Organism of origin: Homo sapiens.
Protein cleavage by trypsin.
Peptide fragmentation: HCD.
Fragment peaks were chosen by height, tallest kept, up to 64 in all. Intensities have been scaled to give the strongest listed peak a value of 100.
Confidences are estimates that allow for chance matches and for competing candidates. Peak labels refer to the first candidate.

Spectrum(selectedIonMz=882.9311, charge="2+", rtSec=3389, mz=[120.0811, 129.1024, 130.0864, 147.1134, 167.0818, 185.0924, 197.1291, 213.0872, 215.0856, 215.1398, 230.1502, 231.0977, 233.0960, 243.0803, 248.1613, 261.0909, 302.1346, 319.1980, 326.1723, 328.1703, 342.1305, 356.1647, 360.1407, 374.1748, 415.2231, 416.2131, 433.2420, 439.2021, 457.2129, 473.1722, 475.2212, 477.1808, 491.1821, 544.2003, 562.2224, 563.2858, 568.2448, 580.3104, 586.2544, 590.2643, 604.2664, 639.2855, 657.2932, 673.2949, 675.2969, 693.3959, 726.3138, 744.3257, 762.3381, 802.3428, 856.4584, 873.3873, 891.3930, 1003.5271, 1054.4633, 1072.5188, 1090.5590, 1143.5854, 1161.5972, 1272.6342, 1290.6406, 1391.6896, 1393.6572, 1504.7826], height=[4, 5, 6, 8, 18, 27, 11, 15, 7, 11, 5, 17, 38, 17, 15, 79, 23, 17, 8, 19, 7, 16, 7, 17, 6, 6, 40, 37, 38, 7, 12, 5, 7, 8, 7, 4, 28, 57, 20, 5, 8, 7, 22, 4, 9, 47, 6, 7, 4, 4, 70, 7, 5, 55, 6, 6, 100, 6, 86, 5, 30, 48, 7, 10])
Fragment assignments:
ion	m/z
F immonium	120.0811
y1-H2O	129.1024
y1-NH3	130.0864
y1	147.1134
internal-IT-H2O	197.1291
internal-TE-H2O	213.0872
internal-IT	215.1398
y2-H2O	230.1502
internal-TE	231.0977
a2	233.0960
b2-H2O	243.0803
y2	248.1613
b2	261.0909
internal-TEA	302.1346
y3	319.1980
b3-H2O	356.1647
b3	374.1748
internal-ITEA	415.2231
y4-NH3	416.2131
y4	433.2420
b4-H2O	457.2129
b4	475.2212
y5-NH3	563.2858
y5	580.3104
b5-H2O	586.2544
b5	604.2664
b6-H2O	657.2932
b6	675.2969
y6	693.3959
b7-H2O	744.3257
b7	762.3381
y7	856.4584
b8-H2O	891.3930
y8	1003.5271
b9-H2O	1054.4633
y9	1090.5590
y10-H2O	1143.5854
y10	1161.5972
y11-H2O	1272.6342
y11	1290.6406
y12	1391.6896
y13	1504.7826
Top hit: EMITEASFYLFNATK
Est. probability: 0.99
Formula: C81H121N17O25S; Error: +2.1 ppm; Cleavages seen: 13 of 14; Protein match: Calcium-activated chloride channel regulator 2 (CLCA2, Q9UQC9); Location: 63-77; Taxon: Homo sapiens; Observed mass: 1763.848 Da; Order not shown by the fragments: E1-M2